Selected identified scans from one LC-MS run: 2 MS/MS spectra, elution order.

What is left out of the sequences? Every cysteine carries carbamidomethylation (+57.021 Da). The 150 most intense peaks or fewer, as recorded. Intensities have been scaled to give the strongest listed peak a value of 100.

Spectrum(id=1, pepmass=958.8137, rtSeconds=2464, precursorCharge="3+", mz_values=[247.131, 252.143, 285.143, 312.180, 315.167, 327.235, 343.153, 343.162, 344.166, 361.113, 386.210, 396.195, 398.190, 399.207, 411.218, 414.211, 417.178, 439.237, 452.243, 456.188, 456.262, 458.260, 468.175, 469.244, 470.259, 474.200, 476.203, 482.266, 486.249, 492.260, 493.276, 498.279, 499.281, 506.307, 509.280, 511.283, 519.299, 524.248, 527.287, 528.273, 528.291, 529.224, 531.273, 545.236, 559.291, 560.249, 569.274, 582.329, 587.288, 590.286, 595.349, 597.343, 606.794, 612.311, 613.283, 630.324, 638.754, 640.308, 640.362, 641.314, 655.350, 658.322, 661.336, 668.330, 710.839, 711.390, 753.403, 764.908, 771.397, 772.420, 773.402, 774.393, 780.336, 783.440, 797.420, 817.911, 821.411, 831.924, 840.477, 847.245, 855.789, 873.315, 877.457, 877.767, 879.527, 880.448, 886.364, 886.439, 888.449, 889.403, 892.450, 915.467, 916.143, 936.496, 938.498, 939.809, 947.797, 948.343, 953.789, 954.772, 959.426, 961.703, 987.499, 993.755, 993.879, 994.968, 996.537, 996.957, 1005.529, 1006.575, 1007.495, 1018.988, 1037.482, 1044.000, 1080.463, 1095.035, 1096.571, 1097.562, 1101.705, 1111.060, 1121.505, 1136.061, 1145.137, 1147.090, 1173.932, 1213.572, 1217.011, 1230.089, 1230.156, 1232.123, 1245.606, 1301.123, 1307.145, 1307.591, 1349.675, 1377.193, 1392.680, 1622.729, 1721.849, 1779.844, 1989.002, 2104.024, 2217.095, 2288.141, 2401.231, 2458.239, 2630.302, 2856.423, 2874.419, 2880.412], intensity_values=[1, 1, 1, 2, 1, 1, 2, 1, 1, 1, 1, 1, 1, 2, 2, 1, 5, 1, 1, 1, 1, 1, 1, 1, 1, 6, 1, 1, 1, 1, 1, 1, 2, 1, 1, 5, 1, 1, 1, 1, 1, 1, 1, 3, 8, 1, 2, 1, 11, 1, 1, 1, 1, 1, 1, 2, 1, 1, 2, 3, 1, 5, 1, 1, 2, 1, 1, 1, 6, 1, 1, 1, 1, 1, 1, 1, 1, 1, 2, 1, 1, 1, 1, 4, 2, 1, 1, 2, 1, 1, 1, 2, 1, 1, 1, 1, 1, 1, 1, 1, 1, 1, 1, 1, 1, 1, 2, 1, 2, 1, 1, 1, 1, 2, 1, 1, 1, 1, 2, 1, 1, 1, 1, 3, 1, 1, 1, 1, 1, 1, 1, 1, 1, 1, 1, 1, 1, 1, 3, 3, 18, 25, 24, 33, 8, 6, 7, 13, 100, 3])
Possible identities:
1. MLGDGLAIDPLGSTLHAPCDGSVVSVHR (prob. 99%)
Observed mass: 2873.419 Da | Residues whose order the peaks leave open: M1-L2, G3-D4, P10-L11, T14-L15, H16-A17, C19-D20, S22-V23, S25-V26, H27-R28
Peak identities: y2 (312.180); internal LGDG (343.162); b4 (417.178); b5-H2O (456.188); y9-H2O(2+) (469.244); b5 (474.200); y4 (498.279); a6 (559.291); b6-H2O (569.274); b6 (587.288); y5 (597.343); y11(2+) (606.794); a7 (630.324); b7-H2O (640.308); b7 (658.322); y13(2+) (710.839); b8-H2O (753.403); b8 (771.397); y7 (783.440); y15(2+) (817.911); b17(2+) (831.924); y8 (840.477); b18(2+) (880.448); b9 (886.439); b21-H2O(2+) (1037.482); y20-NH3(2+) (1044.000); b11 (1096.571); y22-NH3(2+) (1136.061); y26-NH3(2+) (1307.145); y16 (1721.849); y19 (1989.002); y20 (2104.024); y21 (2217.095); y22 (2288.141); y23 (2401.231); y24 (2458.239); y26 (2630.302); precursor (2874.419)

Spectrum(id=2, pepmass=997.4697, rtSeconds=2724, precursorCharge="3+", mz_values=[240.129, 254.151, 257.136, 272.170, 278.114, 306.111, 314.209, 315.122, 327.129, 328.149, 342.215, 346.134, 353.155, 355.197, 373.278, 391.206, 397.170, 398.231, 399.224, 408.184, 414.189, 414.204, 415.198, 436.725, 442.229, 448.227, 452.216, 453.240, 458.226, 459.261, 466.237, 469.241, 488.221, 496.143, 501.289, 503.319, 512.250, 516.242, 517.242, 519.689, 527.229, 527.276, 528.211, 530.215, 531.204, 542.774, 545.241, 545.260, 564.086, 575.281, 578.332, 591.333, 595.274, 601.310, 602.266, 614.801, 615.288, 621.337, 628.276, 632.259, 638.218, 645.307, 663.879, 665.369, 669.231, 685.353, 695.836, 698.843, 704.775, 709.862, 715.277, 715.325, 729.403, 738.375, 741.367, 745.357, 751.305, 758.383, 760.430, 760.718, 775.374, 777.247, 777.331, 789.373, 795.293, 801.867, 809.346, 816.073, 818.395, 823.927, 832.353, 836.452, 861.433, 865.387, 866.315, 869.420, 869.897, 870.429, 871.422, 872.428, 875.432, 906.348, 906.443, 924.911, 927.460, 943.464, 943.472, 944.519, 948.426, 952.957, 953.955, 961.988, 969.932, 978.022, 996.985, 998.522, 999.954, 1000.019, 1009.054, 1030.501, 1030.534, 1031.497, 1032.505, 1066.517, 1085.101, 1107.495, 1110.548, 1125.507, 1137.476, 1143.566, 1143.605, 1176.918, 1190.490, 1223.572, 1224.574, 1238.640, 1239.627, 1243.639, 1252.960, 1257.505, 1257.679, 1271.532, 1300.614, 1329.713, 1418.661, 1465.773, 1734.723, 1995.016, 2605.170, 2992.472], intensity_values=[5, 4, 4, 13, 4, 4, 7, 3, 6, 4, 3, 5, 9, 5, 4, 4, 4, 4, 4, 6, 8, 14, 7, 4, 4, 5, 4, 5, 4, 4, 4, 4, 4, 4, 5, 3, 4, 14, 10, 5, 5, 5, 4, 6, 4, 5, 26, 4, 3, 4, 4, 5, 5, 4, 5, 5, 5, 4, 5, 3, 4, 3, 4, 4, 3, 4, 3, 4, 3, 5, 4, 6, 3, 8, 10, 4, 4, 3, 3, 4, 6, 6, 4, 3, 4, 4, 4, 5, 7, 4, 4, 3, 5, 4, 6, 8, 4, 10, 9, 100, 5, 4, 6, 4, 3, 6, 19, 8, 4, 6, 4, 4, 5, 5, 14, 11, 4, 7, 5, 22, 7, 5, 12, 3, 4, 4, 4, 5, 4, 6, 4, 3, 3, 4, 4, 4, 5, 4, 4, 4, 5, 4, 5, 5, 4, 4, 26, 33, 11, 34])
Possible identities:
1. QDVAMPVGAPMCDYQALISAPGVTMDPR (prob. 90%)
Protein: GNAT-family holdfast biogenesis protein HfsK (hfsK, A0A0H3CE47) | Observed mass: 2989.387 Da | Residues whose order the peaks leave open: Q1-A4, P6-V7, G8-A9, P10-A16, G22-D26, P27-R28
Peak identities: internal PVG (254.151); y2 (272.170); internal LIS (314.209); internal PGVT (355.197); b4-NH3 (397.170); b4 (414.204); y8(2+) (436.725); a5 (517.242); b5-H2O (527.229); b5-NH3 (528.211); b5 (545.241); y5-NH3 (602.266); b7 (741.367); y7 (775.374); b9 (869.420); y8 (872.428); y9 (943.464); y10 (1030.501); y10+i (1031.497); y21(2+) (1125.507); y11 (1143.566); y23(2+) (1223.572); y12-H2O (1238.640); y12-NH3 (1239.627); b16 (1734.723)

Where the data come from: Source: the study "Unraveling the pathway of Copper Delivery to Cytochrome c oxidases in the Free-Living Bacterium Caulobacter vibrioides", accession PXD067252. Sample organism: Caulobacter vibrioides NA1000. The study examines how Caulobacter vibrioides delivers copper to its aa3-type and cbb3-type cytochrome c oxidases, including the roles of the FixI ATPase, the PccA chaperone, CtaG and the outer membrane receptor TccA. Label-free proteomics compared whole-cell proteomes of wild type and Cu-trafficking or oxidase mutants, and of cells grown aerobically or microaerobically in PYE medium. Experimental condition: strain: NA1000; material: whole cells. Protein cleavage by trypsin. Recorded on timsTOF Pro.